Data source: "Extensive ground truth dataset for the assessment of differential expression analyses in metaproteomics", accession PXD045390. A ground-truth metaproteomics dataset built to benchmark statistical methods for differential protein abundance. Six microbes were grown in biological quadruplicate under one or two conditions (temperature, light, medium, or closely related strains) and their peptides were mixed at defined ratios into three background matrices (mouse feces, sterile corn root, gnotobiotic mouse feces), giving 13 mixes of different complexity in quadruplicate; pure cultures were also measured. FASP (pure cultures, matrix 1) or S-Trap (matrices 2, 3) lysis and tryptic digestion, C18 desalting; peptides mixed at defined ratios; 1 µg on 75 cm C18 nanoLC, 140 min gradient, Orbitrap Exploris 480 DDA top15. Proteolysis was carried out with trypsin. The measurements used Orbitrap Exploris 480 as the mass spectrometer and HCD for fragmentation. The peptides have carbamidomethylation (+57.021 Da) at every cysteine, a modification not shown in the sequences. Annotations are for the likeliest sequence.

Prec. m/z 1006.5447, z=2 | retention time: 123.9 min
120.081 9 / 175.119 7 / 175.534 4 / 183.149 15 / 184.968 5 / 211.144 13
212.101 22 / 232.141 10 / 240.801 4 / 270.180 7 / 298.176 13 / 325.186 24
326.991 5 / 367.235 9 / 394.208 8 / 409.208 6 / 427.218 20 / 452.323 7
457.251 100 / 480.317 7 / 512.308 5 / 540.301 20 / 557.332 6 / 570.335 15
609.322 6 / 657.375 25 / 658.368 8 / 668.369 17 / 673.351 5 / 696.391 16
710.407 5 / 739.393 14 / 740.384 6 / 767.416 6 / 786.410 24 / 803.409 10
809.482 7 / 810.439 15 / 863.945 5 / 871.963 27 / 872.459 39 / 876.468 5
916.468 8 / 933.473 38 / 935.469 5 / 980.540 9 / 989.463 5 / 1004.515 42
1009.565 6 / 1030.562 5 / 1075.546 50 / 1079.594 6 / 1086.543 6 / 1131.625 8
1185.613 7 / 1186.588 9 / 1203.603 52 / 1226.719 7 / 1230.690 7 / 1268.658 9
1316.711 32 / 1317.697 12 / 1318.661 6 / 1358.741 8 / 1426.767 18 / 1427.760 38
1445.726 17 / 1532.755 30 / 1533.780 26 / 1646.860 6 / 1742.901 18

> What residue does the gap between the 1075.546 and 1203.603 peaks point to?
The observed gap, 128.057, agrees with the residue mass of glutamine (Q), 128.059.

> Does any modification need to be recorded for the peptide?
None to report.

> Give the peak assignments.
120.081: immonium F
175.119: y1
183.149: int IP-CO
211.144: int IP
232.141: y2
270.180: b3
298.176: int PLS
367.235: b4
427.218: int PLSE
452.323: a5
457.251: y4
480.317: b5
540.301: int PLSEI
570.335: y5
657.375: y6
696.391: b7
786.410: y7
809.482: b8
871.963: y16 2+
872.459: y16 2+ isotope
916.468: y8-NH3
933.473: y8
1004.515: y9
1075.546: y10
1079.594: b11
1185.613: y11-H2O
1186.588: y11-NH3
1203.603: y11
1316.711: y12
1445.726: y13
1532.755: y14
1742.901: y16

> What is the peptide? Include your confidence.
#1 VGIPLSEIQAAFESLPQGR (high, 99%)

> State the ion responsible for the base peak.
You are looking at y4 at m/z 457.251, which corresponds to the last 4 residues (PQGR), charge 1+.